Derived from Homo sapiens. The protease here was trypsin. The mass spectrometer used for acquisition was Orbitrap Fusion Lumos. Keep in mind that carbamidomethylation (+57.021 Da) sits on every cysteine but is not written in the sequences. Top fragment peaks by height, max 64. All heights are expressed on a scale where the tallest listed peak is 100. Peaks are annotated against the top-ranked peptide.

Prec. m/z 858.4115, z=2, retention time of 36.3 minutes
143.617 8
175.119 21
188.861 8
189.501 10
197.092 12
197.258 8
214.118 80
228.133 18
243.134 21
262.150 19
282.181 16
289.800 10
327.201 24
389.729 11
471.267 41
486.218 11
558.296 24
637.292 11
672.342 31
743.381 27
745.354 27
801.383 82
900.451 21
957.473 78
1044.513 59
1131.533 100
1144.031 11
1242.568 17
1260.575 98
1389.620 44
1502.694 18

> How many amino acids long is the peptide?
17 residues long.

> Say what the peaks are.
y1 (175.12), b2-NH3 (197.09), b2 (214.12), internal NL (228.13), internal LE (243.13), b3 (327.20), y5 (471.27), internal NLEE (486.22), y6 (558.30), y7 (672.34), y8 (801.38), y9 (900.45), y10 (957.47), y11 (1044.51), y12 (1131.53), y13-H2O (1242.57), y13 (1260.58), y14 (1389.62), y15 (1502.69)

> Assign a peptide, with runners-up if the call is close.
#1 VNLEESSGVENSPAGAR	99%

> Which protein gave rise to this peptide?
Sec1 family domain-containing protein 1 (SCFD1, Q8WVM8), residues 292 to 308.

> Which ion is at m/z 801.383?
m/z 801.383 corresponds to y8, i.e. the last 8 residues (ENSPAGAR), charge 1+.

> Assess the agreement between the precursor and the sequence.
From the calculated m/z, 858.4134, an error of -2.2 ppm follows.

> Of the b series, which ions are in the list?
b2 and b3.